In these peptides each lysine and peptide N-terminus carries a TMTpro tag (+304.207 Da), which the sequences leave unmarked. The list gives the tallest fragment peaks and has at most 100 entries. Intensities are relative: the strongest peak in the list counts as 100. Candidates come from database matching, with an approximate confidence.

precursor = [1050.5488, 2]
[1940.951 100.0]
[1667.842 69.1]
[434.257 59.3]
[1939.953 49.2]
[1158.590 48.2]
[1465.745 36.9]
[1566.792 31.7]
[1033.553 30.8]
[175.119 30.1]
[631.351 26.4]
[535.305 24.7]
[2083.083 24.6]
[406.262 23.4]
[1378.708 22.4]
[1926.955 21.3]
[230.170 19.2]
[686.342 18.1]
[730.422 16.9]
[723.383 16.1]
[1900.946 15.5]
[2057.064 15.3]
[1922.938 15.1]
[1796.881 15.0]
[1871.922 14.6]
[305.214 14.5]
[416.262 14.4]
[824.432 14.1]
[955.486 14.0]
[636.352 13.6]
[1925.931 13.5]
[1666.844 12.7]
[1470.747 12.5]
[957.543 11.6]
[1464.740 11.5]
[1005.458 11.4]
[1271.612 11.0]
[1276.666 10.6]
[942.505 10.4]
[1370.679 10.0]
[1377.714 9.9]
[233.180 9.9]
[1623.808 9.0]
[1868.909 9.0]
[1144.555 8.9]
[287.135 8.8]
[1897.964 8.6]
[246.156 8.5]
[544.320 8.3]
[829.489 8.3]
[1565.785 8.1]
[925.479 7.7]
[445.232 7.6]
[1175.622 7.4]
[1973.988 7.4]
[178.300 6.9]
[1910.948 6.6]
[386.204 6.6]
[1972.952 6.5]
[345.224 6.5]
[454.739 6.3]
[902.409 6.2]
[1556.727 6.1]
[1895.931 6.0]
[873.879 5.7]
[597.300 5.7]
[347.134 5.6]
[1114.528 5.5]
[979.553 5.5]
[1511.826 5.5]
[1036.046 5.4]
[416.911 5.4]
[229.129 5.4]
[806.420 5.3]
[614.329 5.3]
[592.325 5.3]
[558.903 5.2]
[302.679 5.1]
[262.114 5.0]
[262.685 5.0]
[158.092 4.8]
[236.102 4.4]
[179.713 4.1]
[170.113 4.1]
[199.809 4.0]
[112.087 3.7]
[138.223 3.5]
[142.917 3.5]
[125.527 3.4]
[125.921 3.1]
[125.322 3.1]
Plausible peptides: {"ETTSTTW[Dioxidation]QVVSQAVAR": "strong, 90%"}
Chemical formula: C83[13C]7H147N23[15N]2O32
Mass error: +0.5 ppm
Bonds covered: 15 of 15
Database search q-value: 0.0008
Measured neutral mass: 2099.083 Da
Fragment annotation:
ion	m/z
imm. R-NH3	112.09
y1-NH3	158.09
y1	175.12
y2-NH3	229.13
y2	246.16
int SQA	287.14
whole tag	305.21
y3	345.22
int W[Dioxidation]Q	347.13
int VSQA	386.20
a1	406.26
y4	416.26
b1	434.26
b2	535.31
y5	544.32
y6-NH3	614.33
y6	631.35
b3	636.35
b4	723.38
y7	730.42
b5-H2O	806.42
b5	824.43
y8	829.49
b6	925.48
y9	957.54
y10-NH3	1158.59
y10	1175.62
b8	1271.61
y11	1276.67
b9	1370.68
y12	1377.71
y13	1464.74
y14	1565.79
y15	1666.84

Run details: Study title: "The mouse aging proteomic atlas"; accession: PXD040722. Sample source (organism): Mus musculus. Recorded for this sample: strain: C57BL/6J; genotype: wild type; mixed in run: ages 6, 15, 24 and 30 months. Proteolytic enzyme: trypsin. The instrument was Orbitrap Fusion Lumos.